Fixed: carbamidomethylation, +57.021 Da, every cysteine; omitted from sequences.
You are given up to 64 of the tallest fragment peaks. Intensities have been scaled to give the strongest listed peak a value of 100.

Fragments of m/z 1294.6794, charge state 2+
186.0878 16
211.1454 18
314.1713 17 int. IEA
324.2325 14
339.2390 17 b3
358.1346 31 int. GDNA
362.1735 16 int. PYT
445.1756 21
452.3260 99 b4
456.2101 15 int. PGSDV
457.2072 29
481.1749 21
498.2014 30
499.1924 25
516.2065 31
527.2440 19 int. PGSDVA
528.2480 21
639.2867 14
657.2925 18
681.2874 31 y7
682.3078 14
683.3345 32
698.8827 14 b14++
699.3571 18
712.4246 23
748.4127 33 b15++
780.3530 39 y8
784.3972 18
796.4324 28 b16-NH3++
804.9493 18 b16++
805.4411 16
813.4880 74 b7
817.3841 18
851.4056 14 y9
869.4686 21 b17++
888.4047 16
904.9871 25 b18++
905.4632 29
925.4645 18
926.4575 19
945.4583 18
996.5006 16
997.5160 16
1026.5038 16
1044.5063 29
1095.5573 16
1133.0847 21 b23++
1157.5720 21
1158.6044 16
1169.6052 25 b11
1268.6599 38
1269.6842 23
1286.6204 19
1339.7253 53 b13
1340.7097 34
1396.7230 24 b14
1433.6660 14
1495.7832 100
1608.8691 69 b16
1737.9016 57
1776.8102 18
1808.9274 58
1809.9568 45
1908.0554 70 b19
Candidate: KPLLPYTPGSDVAGVIEAVGDNASAF
Confidence: 0.90
Runners-up: none close
Modified residues: none
Elemental formula: C117H182N28O38
Calculated monoisotopic mass: 2587.3170 Da
Explained intensity: 43%
Bonds covered: 12 of 25
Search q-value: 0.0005
Observed mass: 2587.344 Da
Specificity: one end was not made by the enzyme
Order taken from the database: K1-L3, P5-T7, P8-D11, V12-A13, G20-A23, S24-F26

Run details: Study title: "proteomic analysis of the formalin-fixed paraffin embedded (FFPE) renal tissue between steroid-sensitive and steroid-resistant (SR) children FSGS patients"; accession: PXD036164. The sample was prepared from Homo sapiens. Experimental condition: material: kidney biopsy, formalin-fixed paraffin-embedded; clinical group: focal segmental glomerulosclerosis (children). Proteins were subjected to digestion with trypsin. Instrument: Q Exactive HF; fragmentation: HCD.